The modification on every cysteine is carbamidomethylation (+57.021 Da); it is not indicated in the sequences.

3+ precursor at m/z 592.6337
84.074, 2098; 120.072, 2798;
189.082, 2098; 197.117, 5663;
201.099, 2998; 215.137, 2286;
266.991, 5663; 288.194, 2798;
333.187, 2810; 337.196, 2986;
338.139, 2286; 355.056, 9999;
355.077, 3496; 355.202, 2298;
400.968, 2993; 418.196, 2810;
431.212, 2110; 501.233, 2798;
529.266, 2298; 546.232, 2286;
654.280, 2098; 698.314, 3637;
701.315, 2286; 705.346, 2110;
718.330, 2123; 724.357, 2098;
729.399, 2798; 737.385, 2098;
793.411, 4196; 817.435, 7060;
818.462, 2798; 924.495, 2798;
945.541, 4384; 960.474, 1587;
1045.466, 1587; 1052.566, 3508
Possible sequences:
  TSLEDATLQIEELWK 0.90
Bonds covered: 6 of 14
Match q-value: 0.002
Species: Homo sapiens
Fragment assignments: 333.187 -> y2, 817.435 -> y6, 189.082 -> b2, 431.212 -> b4, 546.232 -> b5, 718.330 -> b7

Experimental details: Organism(s): Homo sapiens. Protease used: trypsin. Instrument used: TripleTOF 5600.